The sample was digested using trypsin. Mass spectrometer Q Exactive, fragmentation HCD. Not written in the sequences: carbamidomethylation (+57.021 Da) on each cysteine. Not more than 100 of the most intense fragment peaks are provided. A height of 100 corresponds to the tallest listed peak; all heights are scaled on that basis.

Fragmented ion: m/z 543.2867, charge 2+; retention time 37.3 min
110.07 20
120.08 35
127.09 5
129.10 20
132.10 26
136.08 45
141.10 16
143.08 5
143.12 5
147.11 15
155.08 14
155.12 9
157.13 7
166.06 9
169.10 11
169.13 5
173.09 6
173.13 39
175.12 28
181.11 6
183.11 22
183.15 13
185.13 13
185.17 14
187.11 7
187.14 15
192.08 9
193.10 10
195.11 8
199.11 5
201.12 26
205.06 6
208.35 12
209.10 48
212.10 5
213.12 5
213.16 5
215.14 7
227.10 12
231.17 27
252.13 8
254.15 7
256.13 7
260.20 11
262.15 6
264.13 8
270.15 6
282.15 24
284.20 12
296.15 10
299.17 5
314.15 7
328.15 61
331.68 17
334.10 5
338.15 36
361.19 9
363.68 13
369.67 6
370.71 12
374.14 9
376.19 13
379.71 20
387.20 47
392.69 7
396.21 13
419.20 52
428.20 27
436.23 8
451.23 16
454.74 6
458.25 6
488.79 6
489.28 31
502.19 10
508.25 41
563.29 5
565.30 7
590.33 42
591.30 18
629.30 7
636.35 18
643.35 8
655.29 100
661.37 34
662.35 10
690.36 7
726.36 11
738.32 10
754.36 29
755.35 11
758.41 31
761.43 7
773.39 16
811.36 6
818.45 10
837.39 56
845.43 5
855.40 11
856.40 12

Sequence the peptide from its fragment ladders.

Since the precursor at m/z 543.2867 has charge 2+, its neutral mass is 1084.559 Da.

The b ions, taken from the N-terminus, build up from a proton (1.007):
b2 209.10: +208.09 = possibly A + H (order not shown)
b3 338.15: +129.05 = E
b4 451.23: +113.08 = L/I
b5 508.25: +57.02 = G
b6 655.29: +147.04 = M(+15.99)
b7 754.36: +99.07 = V
b8 855.40: +101.04 = T
From the last b ion up to MH+ less water: 212.16 = possibly L/I + V (order not shown)

Partial sequence: (208.09 Da)ELGM[Oxidation]VT(212.16 Da). Leu and Ile weigh the same, so both are written L.

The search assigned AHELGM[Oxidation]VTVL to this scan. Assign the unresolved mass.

208.09 = AH (calculated 208.096)
212.16 = VL (calculated 212.152)
The whole peptide comes to 1084.559 Da, against 1084.559 measured.

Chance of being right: 0.99
Fragment matches: 110.07 -> H immonium, 132.10 -> y(1), 181.11 -> a(2), 209.10 -> b(2), 213.16 -> y(2)-18, 231.17 -> y(2), 328.15 -> b(6)(2+), 338.15 -> b(3), 419.20 -> b(8)-18(2+), 428.20 -> b(8)(2+), 451.23 -> b(4), 508.25 -> b(5), 655.29 -> b(6), 690.36 -> b(7)-64, 726.36 -> a(7), 754.36 -> b(7), 837.39 -> b(8)-18, 855.40 -> b(8)